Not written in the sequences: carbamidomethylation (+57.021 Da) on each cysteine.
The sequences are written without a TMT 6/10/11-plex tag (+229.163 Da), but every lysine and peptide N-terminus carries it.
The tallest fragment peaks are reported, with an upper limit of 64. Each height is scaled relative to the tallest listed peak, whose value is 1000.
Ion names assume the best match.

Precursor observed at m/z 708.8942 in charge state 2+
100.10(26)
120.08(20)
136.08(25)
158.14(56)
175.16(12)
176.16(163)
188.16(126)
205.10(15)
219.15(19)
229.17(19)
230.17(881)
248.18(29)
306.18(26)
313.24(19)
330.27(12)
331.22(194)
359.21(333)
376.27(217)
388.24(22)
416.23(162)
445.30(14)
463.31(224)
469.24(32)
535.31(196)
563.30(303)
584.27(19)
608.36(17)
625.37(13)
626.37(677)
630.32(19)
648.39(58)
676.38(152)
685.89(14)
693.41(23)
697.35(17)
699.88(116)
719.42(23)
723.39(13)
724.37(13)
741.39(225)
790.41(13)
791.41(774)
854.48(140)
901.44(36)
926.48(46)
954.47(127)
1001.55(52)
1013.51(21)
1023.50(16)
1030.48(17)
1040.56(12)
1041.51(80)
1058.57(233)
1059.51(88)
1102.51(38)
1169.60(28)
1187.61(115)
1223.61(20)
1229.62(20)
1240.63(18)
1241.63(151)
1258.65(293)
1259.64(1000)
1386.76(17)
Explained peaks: y1 at 376.27, y2 at 463.31, y3 at 626.37, y4 at 741.39, y5 at 854.48, y6 at 1001.55, y7 at 1058.57, b1 at 359.21, b2 at 416.23, b3 at 563.30, b4 at 676.38, b5 at 791.41, b6 at 954.47, b7 at 1041.51, y2-H2O at 445.30, y3-H2O at 608.36, y4-H2O at 723.39, y4-NH3 at 724.37, y7-H2O at 1040.56, b7-H2O at 1023.50, a1 at 331.22, a2 at 388.24, a3 at 535.31, a4 at 648.39, a6 at 926.48, a7 at 1013.51, parent-H2O^2+ at 699.88, int(GF) at 205.10, Imm-F at 120.08, Imm-Y at 136.08, intact tag at 230.17
Leading candidate: EGFLDYSK 99%
Mods: only the fixed ones
Molecular formula: C60[13C]8H103N11[15N]2O19
Explained intensity: 68%
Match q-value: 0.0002
Protein match: EF-hand domain-containing protein (NEMVEDRAFT_v1g240868, A7RUY1)
Neutral mass: 1415.774 Da
Residues the ladder does not order: none

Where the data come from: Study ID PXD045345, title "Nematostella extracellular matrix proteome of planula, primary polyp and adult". The sample under study is from Nematostella vectensis. Sample conditions: material: decellularized mesoglea (extracellular matrix). The digestion used trypsin. The spectra were recorded on Q Exactive.